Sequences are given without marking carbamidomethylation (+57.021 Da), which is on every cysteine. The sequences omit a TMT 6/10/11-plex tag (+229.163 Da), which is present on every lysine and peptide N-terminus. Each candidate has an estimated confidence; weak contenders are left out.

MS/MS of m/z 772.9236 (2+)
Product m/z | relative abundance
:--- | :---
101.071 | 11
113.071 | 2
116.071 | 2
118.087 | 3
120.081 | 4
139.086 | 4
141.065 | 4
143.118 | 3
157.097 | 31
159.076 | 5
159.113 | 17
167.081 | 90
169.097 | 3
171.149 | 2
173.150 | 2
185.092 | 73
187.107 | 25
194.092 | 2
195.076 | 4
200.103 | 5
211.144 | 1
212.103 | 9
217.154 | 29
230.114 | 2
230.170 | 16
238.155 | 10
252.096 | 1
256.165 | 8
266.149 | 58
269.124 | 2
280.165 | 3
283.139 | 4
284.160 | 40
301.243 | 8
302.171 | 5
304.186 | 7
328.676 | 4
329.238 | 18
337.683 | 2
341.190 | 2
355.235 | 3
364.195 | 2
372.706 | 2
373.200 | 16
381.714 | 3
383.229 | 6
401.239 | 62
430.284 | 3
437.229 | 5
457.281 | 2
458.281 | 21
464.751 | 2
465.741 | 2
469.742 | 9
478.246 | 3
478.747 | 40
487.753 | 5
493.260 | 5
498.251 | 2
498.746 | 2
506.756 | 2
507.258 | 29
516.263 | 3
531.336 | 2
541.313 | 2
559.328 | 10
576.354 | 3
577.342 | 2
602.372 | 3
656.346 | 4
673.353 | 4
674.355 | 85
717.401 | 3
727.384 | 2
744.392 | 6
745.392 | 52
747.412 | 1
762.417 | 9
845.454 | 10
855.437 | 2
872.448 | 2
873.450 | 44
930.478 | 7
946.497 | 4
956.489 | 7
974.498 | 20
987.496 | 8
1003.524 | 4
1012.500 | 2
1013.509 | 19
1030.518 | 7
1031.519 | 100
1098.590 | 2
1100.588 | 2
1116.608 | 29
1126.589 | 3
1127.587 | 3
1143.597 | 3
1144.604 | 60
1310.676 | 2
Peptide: VETDAQTGLPSVV (prob. 99%)
Modified residues: only the fixed ones
Elemental formula: C64[13C]4H114N15[15N]O24
Monoisotopic mass: 1543.8296 Da
Share of listed intensity explained: 80%
Neutral mass: 1543.833 Da
Order not fixed by the main ion series: none
Ions assigned:
| m/z | ion |
|---|---|
| 118.09 | y1 |
| 217.15 | y2 |
| 304.19 | y3 |
| 401.24 | y4 |
| 329.24 | b1 |
| 458.28 | b2 |
| 559.33 | b3 |
| 674.36 | b4 |
| 745.39 | b5 |
| 873.45 | b6 |
| 974.50 | b7 |
| 1031.52 | b8 |
| 1144.60 | b9 |
| 383.23 | y4-H2O |
| 541.31 | b3-H2O |
| 656.35 | b4-H2O |
| 727.38 | b5-H2O |
| 855.44 | b6-H2O |
| 956.49 | b7-H2O |
| 1013.51 | b8-H2O |
| 1126.59 | b9-H2O |
| 1127.59 | b9-NH3 |
| 1310.68 | b11-H2O |
| 301.24 | a1 |
| 430.28 | a2 |
| 531.34 | a3 |
| 717.40 | a5 |
| 845.45 | a6 |
| 946.50 | a7 |
| 1003.52 | a8 |
| 1116.61 | a9 |
| 141.07 | int. TG-H2O |
| 157.10 | int. PS-CO |
| 159.08 | int. TG |
| 159.11 | int. SV-CO |
| 167.08 | int. PS-H2O |
| 169.10 | int. SV-H2O |
| 185.09 | int. PS |
| 187.11 | int. SV |
| 200.10 | int. AQ |
| 211.14 | int. LP |
| 212.10 | int. QT-H2O |
| 230.11 | int. QT |
| 266.15 | int. PSV-H2O |
| 284.16 | int. PSV |
| 101.07 | Q immonium |
| 230.17 | tag ion |

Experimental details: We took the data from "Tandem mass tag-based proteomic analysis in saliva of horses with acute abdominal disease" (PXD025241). Species of origin: Equus caballus. Conditions of this sample: material: saliva; mixed conditions: acute abdominal disease and healthy horses with pooled internal standard. The digestion used trypsin. Tandem mass spectra were obtained on Q Exactive Plus.